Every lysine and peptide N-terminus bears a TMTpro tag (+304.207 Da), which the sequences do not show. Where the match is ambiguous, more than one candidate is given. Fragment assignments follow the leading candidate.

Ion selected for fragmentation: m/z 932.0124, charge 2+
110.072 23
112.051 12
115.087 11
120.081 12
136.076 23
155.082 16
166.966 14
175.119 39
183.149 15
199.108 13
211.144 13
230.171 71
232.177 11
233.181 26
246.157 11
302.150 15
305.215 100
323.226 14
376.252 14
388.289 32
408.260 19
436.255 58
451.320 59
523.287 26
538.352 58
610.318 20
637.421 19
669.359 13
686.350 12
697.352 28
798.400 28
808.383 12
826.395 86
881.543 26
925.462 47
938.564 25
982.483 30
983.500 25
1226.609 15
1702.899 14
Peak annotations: 451.320 -> y1; 538.352 -> y2; 637.421 -> y3; 881.543 -> y5; 938.564 -> y6; 436.255 -> b1; 523.287 -> b2; 610.318 -> b3; 697.352 -> b4; 826.395 -> b5; 925.462 -> b6; 982.483 -> b7; 1226.609 -> b9; 808.383 -> b5-18; 408.260 -> a1; 669.359 -> a4; 798.400 -> a5; 155.082 -> int GP; 302.150 -> int GPF; 120.081 -> imm(F); 305.215 -> whole tag
First choice: MSSSEVGPFVSK, 99%
Mods: only the fixed ones
Chemical formula: C70[13C]14H137N15[15N]4O25S
Mass error: -0.1 ppm
Explained intensity: 64%
Bond coverage: 10 of 11
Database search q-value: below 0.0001
From protein: Methylglutaconyl-CoA hydratase, mitochondrial (AUH, Q13825)
Location: 149-160
Protein's organism: Homo sapiens
Precursor neutral mass: 1862.010 Da
Stretches of unproven order: P8-F9

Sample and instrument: Organism of origin: Homo sapiens. Sample conditions: strain: LNCaP; material: nuclear lysate. The proteins were cleaved with trypsin. Data were collected with HCD fragmentation on Orbitrap Exploris 480.